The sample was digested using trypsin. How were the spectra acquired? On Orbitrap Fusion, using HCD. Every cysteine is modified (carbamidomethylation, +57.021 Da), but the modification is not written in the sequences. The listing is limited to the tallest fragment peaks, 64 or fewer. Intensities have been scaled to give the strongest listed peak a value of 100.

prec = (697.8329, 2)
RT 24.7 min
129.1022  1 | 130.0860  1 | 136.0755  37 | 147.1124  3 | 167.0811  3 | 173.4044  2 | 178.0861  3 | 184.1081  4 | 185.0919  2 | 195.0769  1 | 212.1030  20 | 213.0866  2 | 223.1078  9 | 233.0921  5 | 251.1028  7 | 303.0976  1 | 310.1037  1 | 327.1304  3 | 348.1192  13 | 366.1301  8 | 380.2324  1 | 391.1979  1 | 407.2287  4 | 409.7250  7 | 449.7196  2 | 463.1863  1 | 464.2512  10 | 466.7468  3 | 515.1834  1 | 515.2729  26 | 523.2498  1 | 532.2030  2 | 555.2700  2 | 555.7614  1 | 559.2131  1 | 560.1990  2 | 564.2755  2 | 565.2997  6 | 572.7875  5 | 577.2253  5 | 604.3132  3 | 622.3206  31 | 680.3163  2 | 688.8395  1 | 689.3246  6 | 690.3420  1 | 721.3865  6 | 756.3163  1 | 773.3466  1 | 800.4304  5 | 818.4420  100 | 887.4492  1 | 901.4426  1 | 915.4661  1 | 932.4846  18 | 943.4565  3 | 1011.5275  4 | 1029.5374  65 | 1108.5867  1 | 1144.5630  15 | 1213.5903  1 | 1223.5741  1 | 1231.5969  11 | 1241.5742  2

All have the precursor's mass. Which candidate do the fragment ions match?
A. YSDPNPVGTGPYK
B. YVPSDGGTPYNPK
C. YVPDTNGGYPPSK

Candidate A. Matched b and y ions stand at 20 for A, 2 for B and 2 for C.

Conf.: 99%
Fragment ions:
129.1022 y1-H2O
130.0860 y1-NH3
136.0755 imm(Y)
147.1124 y1
184.1081 int. PN-CO
185.0919 int. DP-CO
212.1030 int. PN
213.0866 int. DP
223.1078 a2
233.0921 b2-H2O
251.1028 b2
327.1304 int. DPN
348.1192 b3-H2O
366.1301 b3
407.2287 y3
409.7250 y8++
463.1863 b4
464.2512 y4
466.7468 y9++
515.2729 y10++
559.2131 b5-H2O
560.1990 b5-NH3
564.2755 y11-NH3++
565.2997 y5
572.7875 y11++
577.2253 b5
604.3132 y6-H2O
622.3206 y6
689.3246 prec-NH3++
721.3865 y7
756.3163 b7-NH3
773.3466 b7
800.4304 y8-H2O
818.4420 y8
915.4661 y9-NH3
932.4846 y9
1011.5275 y10-H2O
1029.5374 y10
1144.5630 y11
1213.5903 y12-H2O
1231.5969 y12